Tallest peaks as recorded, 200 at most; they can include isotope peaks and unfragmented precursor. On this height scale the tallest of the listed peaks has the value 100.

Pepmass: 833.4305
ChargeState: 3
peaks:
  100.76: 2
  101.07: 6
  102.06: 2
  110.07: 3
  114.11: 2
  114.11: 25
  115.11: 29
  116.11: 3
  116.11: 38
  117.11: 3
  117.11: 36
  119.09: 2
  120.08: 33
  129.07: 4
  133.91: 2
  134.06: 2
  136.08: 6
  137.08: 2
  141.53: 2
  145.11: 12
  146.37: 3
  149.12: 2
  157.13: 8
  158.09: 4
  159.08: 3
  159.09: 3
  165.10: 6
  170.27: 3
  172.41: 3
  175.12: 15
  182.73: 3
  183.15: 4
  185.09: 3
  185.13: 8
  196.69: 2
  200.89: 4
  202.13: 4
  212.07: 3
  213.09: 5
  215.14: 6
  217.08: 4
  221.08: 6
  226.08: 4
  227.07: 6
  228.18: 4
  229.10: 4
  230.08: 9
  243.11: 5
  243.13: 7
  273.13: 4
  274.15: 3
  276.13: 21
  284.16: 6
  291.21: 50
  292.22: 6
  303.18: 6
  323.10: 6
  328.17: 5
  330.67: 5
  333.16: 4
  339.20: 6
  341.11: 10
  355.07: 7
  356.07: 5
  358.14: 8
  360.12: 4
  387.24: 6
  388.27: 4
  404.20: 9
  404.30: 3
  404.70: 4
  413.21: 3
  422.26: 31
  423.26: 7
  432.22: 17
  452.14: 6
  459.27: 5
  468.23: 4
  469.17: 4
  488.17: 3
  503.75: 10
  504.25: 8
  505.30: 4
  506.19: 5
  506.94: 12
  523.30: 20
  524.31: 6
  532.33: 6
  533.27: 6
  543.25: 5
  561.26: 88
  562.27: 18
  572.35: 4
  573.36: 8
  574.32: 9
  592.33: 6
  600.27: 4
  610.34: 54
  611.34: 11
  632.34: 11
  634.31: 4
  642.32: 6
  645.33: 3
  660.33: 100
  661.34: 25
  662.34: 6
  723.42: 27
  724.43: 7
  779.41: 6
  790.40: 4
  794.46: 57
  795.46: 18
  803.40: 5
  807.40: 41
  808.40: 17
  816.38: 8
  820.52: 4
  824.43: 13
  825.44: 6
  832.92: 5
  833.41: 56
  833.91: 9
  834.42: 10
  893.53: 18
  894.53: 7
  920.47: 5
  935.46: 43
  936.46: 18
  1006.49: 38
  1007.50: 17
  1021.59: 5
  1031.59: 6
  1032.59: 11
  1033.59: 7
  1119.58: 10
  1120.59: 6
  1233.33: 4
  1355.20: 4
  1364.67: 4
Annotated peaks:
291.21	y1
422.26	y2
523.30	y3
610.34	y4
723.42	y5
794.46	y6
893.53	y7
1021.59	y8
202.13	b1
303.18	b2
432.22	b3
561.26	b4
660.33	b5
807.40	b6
935.46	b7
1006.49	b8
1119.58	b9
505.30	y3-H2O
592.33	y4-H2O
642.32	b5-H2O
533.27	a4
632.34	a5
779.41	a6
157.13	internal AL-CO
185.13	internal AL
215.14	internal LE-CO
230.08	internal DN
243.11	internal NQ
243.13	internal LE
276.13	internal FQ
358.14	internal DNQ
413.21	internal NQVA
101.07	immonium Q
102.06	immonium E
120.08	immonium F
145.11	tag ion
114.11	reporter
114.11	reporter
115.11	reporter
116.11	reporter
116.11	reporter
117.11	reporter
117.11	reporter
292.22	y1 13C
423.26	y2 13C
524.31	y3 13C
562.27	b4 13C
611.34	y4 13C
661.34	b5 13C
662.34	b5 13C2
724.43	y5 13C
795.46	y6 13C
808.40	b6 13C
894.53	y7 13C
936.46	b7 13C
1007.50	b8 13C
1120.59	b9 13C
Proposed peptides: {"[iTRAQ4plex]-GTEEVFQALEDNQVALSTMK[iTRAQ4plex]": "99%"}
Modified residues: an iTRAQ 4-plex tag on the N-terminus and an iTRAQ 4-plex tag on K20
Monoisotopic mass: 2497.2614 Da
Precursor mass error: +3.3 ppm
Matched intensity: 70%
Backbone bonds with an ion: 17 of 19
Species: Mus musculus

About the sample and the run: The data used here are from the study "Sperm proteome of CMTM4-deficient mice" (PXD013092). Source species: Mus musculus. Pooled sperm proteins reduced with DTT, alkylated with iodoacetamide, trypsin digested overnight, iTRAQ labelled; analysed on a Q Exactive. The sample: material: sperm; itraq mix: Cmtm4 knockout and wild type. Peptides were produced with trypsin as the protease. Acquisition instrument: Q Exactive.